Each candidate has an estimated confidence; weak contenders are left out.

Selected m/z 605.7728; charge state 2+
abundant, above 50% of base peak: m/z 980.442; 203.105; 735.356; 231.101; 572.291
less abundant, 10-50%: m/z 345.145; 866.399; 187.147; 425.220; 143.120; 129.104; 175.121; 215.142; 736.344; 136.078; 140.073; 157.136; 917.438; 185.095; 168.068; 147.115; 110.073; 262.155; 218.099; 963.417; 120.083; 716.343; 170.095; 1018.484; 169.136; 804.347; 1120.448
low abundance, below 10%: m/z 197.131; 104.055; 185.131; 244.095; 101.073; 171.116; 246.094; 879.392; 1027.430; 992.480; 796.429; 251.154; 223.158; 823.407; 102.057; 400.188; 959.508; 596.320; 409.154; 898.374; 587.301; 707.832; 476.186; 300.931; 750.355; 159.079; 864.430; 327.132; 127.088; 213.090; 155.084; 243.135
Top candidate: TENMYFYSR (0.99)
Formula: C54H75N13O17S
Error: +15.3 ppm
Intensity explained: 58%
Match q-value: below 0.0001
Observed mass: 1209.531 Da
Stretches of unproven order: T1-E2
What each peak is:
mz,ion
102.057,immonium E
104.055,immonium M
120.083,immonium F
136.078,immonium Y
175.121,y1
203.105,a2
213.090,b2-H2O
218.099,int NM-CO
231.101,b2
244.095,int EN
246.094,int NM
262.155,y2
327.132,b3-H2O
345.145,b3
425.220,y3
476.186,b4
572.291,y4
735.356,y5
866.399,y6
963.417,y7-NH3
980.442,y7

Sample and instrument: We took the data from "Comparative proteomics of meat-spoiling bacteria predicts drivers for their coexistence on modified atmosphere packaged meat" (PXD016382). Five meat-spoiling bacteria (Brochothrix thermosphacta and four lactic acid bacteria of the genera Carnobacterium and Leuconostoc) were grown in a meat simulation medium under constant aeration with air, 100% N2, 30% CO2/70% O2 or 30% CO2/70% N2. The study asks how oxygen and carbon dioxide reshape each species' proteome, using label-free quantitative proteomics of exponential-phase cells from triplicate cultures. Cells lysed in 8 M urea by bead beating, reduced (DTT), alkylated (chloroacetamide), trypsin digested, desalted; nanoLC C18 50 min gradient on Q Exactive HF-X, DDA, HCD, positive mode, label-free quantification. Sample details: material: bacterial cells; medium: meat simulation medium; time: exponential growth phase. The protease used was trypsin. Instrument: Q Exactive HF-X (fragmentation by HCD).